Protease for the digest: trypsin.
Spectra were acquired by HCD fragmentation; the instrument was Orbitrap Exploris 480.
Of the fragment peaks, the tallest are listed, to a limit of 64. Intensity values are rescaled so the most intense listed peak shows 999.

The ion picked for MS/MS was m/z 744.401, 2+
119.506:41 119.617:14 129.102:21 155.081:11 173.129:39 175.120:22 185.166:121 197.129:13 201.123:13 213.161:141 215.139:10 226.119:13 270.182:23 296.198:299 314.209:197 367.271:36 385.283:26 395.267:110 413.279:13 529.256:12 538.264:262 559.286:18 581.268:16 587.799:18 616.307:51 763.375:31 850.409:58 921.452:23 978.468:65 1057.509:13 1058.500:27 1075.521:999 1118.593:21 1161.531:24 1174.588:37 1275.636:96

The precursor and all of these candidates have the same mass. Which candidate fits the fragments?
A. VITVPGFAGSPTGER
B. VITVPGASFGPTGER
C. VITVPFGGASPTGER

B, peptide VITVPGASFGPTGER. Ion types: b and y; matched: 12 for A, 15 for B and 11 for C.

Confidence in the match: 0.99
Matched peaks: int PG 155.081, int TV-CO 173.129, y1 175.120, a2 185.166, int VP 197.129, int TV 201.123, b2 213.161, int IT 215.139, int PGA 226.119, b3-H2O 296.198, b3 314.209, a4 385.283, b4-H2O 395.267, b4 413.279, y11-H2O²⁺ 529.256, y11²⁺ 538.264, y5 559.286, y12²⁺ 587.799, y6 616.307, y7 763.375, y8 850.409, y9 921.452, y10 978.468, y11-H2O 1057.509, y11-NH3 1058.500, y11 1075.521, y12 1174.588, y13 1275.636